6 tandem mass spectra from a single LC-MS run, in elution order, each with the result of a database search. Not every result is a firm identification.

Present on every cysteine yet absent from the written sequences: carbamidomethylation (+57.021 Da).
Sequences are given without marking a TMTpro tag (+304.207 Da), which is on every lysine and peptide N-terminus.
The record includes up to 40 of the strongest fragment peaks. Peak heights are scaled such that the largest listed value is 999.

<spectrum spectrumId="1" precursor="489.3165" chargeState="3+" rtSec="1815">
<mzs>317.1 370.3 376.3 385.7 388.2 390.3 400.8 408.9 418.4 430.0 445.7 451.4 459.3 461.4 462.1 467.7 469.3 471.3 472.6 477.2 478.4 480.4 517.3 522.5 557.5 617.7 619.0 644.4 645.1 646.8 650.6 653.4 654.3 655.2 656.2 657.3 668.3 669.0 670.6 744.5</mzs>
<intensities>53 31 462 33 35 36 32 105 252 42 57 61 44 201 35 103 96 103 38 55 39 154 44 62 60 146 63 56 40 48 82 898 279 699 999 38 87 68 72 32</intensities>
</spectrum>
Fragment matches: y1 451.4, y2 522.5, y3 650.6, y4(2+) 390.3, b1 461.4, b4(2+) 408.9, b2-NH3 557.5, b3-NH3 670.6
Hits:
  RLIEQAK (low)
  RLLEQAK (low)
Leucine and isoleucine cannot be told apart here.
Neutral mass: 1464.928 Da

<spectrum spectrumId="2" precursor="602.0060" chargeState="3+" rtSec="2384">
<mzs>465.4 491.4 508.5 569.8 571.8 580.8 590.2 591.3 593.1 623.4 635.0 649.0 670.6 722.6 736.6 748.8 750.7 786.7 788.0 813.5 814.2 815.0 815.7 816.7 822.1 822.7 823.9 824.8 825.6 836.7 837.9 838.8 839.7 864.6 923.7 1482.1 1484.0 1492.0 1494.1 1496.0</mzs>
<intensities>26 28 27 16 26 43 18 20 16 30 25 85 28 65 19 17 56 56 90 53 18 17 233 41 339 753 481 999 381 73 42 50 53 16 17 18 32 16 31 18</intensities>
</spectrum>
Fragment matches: y7(2+) 591.3, y8(2+) 635.0, y9(2+) 670.6, b1 465.4, b3 623.4, b4 736.6, b5 864.6, b6(2+) 649.0, b7(2+) 722.6, b9(2+) 815.7, y4-NH3 491.4
Hits:
  CASIQKFGER (moderate)
  CASLQKFGER (very low)
Leucine and isoleucine cannot be told apart here.
Neutral mass: 1802.996 Da

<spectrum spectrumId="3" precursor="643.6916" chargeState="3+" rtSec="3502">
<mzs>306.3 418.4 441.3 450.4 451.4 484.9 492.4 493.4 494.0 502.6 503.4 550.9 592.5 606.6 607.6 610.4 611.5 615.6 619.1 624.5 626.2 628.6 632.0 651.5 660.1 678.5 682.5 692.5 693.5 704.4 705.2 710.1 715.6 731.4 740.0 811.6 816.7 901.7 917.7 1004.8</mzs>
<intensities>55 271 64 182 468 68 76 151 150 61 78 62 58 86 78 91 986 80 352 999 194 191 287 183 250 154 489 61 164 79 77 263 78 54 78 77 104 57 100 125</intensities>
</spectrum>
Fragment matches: y1 451.4, y2 611.5, y2(2+) 306.3, y3 682.5, y4 811.6, y9(2+) 651.5, b1 418.4, b3 628.6, b4 715.6, b5 816.7, b6 917.7, b7 1004.8, b9(2+) 624.5, b10(2+) 660.1, b11(2+) 740.0, b6-H2O(2+) 450.4, b7-H2O(2+) 494.0, b8-H2O(2+) 550.9, b9-H2O(2+) 615.6
Hits:
  LPLSTTSNEACK (very high)
Chemical formula: C70[13C]14H143N17[15N]4O27S | Share of listed intensity explained: 66% | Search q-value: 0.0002 | Neutral mass: 1928.053 Da

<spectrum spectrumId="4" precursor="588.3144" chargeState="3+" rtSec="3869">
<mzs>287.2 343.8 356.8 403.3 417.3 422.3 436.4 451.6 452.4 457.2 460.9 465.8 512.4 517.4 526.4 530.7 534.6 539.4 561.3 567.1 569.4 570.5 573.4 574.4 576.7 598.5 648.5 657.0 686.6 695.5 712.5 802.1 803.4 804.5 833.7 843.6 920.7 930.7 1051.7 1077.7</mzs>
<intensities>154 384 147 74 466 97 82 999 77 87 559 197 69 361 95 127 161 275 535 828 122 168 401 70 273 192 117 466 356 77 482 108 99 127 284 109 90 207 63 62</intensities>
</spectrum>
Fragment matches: y1 451.6, y2 598.5, y3 712.5, y3(2+) 356.8, y4 843.6, y4(2+) 422.3, y5 930.7, y5(2+) 465.8, y6 1077.7, y6(2+) 539.4, b1 436.4, b2 573.4, b2(2+) 287.2, b3 686.6, b3(2+) 343.8, b4 833.7, b4(2+) 417.3, b5 920.7, b5(2+) 460.9, b6 1051.7, b6(2+) 526.4, b8(2+) 657.0, y3-NH3 695.5, b6-H2O(2+) 517.4, b2 13C 574.4
Hits:
  MHIFSMNM[Oxidation]K (very high)
Chemical formula: C65[13C]14H129N15[15N]4O19S3 | Share of listed intensity explained: 69% | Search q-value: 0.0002 | Neutral mass: 1761.921 Da

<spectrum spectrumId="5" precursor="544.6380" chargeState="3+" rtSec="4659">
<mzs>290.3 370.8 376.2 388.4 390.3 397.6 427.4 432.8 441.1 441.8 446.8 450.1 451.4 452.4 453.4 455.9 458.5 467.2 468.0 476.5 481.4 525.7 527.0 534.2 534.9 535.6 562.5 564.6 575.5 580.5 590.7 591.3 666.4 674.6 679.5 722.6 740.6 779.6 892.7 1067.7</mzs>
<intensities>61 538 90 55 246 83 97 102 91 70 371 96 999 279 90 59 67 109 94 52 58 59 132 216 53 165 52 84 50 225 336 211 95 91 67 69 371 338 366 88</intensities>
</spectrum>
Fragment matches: y1 451.4, y2 580.5, y3 740.6, y3(2+) 370.8, y4(2+) 427.4, b3 666.4, b4 779.6, b4(2+) 390.3, b5 892.7, b5(2+) 446.8, b6(2+) 527.0, b7(2+) 591.3, y2-H2O 562.5, y3-H2O 722.6, y1 13C 452.4
Hits:
  VM[Oxidation]DLICEK (very high)
Chemical formula: C58[13C]14H124N12[15N]4O21S2 | Share of listed intensity explained: 65% | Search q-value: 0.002 | Neutral mass: 1630.892 Da

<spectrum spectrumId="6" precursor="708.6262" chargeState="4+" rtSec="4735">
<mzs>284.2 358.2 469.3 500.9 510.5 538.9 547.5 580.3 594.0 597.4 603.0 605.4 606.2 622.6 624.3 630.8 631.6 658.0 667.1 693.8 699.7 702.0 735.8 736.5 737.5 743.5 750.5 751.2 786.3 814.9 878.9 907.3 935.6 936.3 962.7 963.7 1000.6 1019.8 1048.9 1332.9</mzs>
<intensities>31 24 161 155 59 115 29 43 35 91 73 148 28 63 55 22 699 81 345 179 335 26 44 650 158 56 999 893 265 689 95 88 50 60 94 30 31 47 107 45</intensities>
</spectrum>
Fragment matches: y8(2+) 702.0, y9(2+) 750.5, y10(2+) 786.3, y11(2+) 814.9, y12(2+) 878.9, y13(2+) 907.3, y14(2+) 935.6, y14(3+) 624.3, y16(2+) 1048.9, y16(3+) 699.7, b3 605.4, b4 736.5, b6 962.7, b7 1019.8, b8(2+) 538.9, b10(2+) 631.6, b11 1332.9, b11(2+) 667.1, b10-H2O(2+) 622.6, b11-H2O(2+) 658.0, b3 13C 606.2, b4 13C 737.5, b6 13C 963.7
Hits:
  ATQMPEGGQGAPPMYQLYKR (very high)
Chemical formula: C113[13C]14H201N29[15N]4O35S2 | Share of listed intensity explained: 72% | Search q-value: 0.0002 | Neutral mass: 2830.476 Da

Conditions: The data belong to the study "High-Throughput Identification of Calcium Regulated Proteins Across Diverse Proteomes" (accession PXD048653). The sample was sourced from Homo sapiens. Conditions of this sample: strain: HEK293T; material: cell lysate, soluble fraction after heating; treatment: thermal gradient 42-62 °C (PISA). Digestion of the proteins employed trypsin. Run on Orbitrap Eclipse, fragmented with CID. Low-resolution MS/MS; allow 0.5 m/z on fragment masses.